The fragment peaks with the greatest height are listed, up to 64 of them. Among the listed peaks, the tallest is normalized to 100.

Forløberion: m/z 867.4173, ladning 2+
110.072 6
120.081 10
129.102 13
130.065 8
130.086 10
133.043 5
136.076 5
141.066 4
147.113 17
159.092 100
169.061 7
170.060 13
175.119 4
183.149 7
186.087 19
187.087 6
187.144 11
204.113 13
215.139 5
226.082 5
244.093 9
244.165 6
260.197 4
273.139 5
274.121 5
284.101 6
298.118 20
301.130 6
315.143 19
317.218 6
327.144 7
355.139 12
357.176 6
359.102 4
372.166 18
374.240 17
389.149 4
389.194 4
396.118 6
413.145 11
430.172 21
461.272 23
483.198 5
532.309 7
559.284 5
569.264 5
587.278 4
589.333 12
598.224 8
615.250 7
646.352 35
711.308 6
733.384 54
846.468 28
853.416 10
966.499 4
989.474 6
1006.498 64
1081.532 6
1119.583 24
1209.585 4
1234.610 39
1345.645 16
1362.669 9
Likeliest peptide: ANWQDIC(cam)LSGGASGGIK (high, 99%)
Chemical formula: C73H116N22O25S
Calculated mass: 1732.8203 Da
Precursor error: -0.1 ppm
Share of listed intensity explained: 76%
Bond coverage: 15 of 16
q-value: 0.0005
Precursor neutral mass: 1732.820 Da
Residues whose order the peaks leave open: A1-N2
Peak annotations:
110.072 6 unassigned
120.081 10 unassigned
129.102 13 y1-H2O
130.065 8 unassigned
130.086 10 y1-NH3
133.043 5 imm. C(cam)
136.076 5 unassigned
141.066 4 unassigned
147.113 17 y1
159.092 100 imm. W
169.061 7 b2-NH3
170.060 13 unassigned
175.119 4 unassigned
183.149 7 unassigned
186.087 19 b2
187.087 6 unassigned
187.144 11 unassigned
204.113 13 unassigned
215.139 5 unassigned
226.082 5 unassigned
244.093 9 internal-QD
244.165 6 unassigned
260.197 4 y2
273.139 5 unassigned
274.121 5 internal-IC(cam)
284.101 6 unassigned
298.118 20 unassigned
301.130 6 internal-NW
315.143 19 internal-WQ
317.218 6 y3
327.144 7 unassigned
355.139 12 b3-NH3
357.176 6 internal-QDI
359.102 4 unassigned
372.166 18 b3
374.240 17 y4
389.149 4 internal-DIC(cam)
389.194 4 unassigned
396.118 6 unassigned
413.145 11 unassigned
430.172 21 internal-WQD
461.272 23 y5
483.198 5 b4-NH3
532.309 7 y6
559.284 5 unassigned
569.264 5 unassigned
587.278 4 unassigned
589.333 12 y7
598.224 8 b5-NH3
615.250 7 b5
646.352 35 y8
711.308 6 b6-NH3
733.384 54 y9
846.468 28 y10
853.416 10 unassigned
966.499 4 unassigned
989.474 6 y11-NH3
1006.498 64 y11
1081.532 6 unassigned
1119.583 24 y12
1209.585 4 unassigned
1234.610 39 y13
1345.645 16 y14-NH3
1362.669 9 y14

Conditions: Species listed for the study: Spodoptera frugiperda and Trichoplusia ni. Sample conditions: strain: Sf21; material: cells; extract: tryptic peptides, high pH reversed-phase prefractionated; method: MaxQuant Andromeda peak list, HCD FTMS. Proteins were digested with trypsin. Peaks come from MaxQuant's processed lists, in which most multiply charged fragments are given as 1+.